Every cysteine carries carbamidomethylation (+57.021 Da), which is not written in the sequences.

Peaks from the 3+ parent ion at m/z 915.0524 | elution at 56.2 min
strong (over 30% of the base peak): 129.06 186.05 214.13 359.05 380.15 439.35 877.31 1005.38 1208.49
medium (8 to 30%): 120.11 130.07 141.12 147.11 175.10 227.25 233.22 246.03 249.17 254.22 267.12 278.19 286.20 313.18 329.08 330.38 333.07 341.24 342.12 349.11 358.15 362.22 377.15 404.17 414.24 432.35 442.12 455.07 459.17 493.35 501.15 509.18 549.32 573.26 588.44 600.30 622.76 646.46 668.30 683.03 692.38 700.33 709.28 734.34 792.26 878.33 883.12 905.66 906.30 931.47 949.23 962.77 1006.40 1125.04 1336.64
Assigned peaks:
| m/z | ion |
|---|---|
| 120.11 | imm(F) |
| 129.06 | y1-18 |
| 147.11 | y1 |
| 186.05 | a2 |
| 214.13 | b2 |
| 278.19 | y2 |
| 358.15 | b4 |
| 377.15 | y3 |
| 439.35 | y8^2 |
| 549.32 | y5 |
| 709.28 | y6 |
| 734.34 | b7 |
| 877.31 | y8 |
| 878.33 | y8 13C |
| 1005.38 | y10 |
| 1006.40 | y10 13C |
Interpretation: NVGSFDNNDDNVGSGM(ox)VGAPACGDVMK
Assignment confidence: 0.90
Modified residues: oxidation on M16 | Elemental formula: C109H171N33O44S3 | Share of listed intensity explained: 36% | Precursor neutral mass: 2742.135 Da

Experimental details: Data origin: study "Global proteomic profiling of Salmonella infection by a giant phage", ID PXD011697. Species: Salmonella phage SPN3US. Sample details: material: cells; medium: M9CA medium with glucose. Protease: trypsin. Acquisition instrument: Orbitrap Fusion Lumos. Fragment masses are of low resolution, good to about 0.5 m/z.